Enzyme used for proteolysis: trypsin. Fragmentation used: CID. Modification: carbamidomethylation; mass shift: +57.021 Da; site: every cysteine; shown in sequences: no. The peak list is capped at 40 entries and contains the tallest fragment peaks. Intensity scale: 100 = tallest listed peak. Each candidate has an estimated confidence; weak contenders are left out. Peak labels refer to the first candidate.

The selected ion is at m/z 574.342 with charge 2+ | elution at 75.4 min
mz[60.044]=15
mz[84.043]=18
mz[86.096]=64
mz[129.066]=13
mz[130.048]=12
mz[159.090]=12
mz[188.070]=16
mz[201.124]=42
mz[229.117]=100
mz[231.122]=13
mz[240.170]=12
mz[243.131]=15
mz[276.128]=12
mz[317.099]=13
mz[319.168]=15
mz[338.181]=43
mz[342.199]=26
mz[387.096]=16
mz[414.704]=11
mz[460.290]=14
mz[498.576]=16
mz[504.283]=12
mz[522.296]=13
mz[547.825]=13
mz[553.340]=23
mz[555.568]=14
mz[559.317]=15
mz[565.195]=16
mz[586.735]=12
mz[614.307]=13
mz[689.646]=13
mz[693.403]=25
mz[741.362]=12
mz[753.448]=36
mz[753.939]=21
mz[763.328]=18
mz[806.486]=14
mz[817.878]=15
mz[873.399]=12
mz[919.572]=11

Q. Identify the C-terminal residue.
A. R, that is, arginine.

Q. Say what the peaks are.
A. y2 = 338.18, y4 = 522.30, y5 = 693.40, y6 = 806.49, y7 = 919.57, y7^2 = 460.29, b2 = 229.12, b3 = 342.20, a2 = 201.12, int. EI = 243.13, immonium E-H2O = 84.04, immonium L/I = 86.10

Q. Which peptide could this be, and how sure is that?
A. VEILK[+43.0058]ALYR (prob. 0.90)

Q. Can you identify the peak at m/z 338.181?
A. m/z 338.181: y2, the last 2 residues (YR), charge 1+.

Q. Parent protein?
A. ABC transporter ATP-binding protein (rbsA, I3R4M4), residues 151 to 159.

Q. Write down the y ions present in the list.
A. y2, y4, y5, y6 and y7.